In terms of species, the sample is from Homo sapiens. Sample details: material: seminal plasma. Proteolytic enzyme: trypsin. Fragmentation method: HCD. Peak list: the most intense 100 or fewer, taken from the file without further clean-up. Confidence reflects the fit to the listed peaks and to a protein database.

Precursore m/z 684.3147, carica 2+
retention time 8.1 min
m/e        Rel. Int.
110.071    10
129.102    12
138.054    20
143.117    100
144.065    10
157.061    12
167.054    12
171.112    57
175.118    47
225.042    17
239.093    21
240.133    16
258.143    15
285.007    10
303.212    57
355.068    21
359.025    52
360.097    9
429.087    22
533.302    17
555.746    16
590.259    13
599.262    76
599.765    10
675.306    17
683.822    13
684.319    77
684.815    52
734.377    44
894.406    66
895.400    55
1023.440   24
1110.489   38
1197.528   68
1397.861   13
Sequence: GLSSQ[+0.9840]C[+57.0215]SNTEKR (prob. 99%)
Mods: deamidation on Q5 and carbamidomethylation on C6
Intensity explained: 61%
Bonds covered: 8 of 11
Source protein: Semenogelin-2 (SEMG2, Q02383)
Residues: 154-165
Precursor neutral mass: 1366.615 Da
Order taken from the database: G1-L2, S7-N8, T9-E10
Assigned peaks:
a2: 143.12
b2: 171.11
y1: 175.12
b3-H2O: 240.13
b3: 258.14
y2: 303.21
y4: 533.30
y9++: 555.75
y10-H2O++: 590.26
y10++: 599.26
y10++ isotope: 599.77
parent-H2O++: 675.31
y6: 734.38
y7: 894.41
y8: 1023.44
y9: 1110.49
y10: 1197.53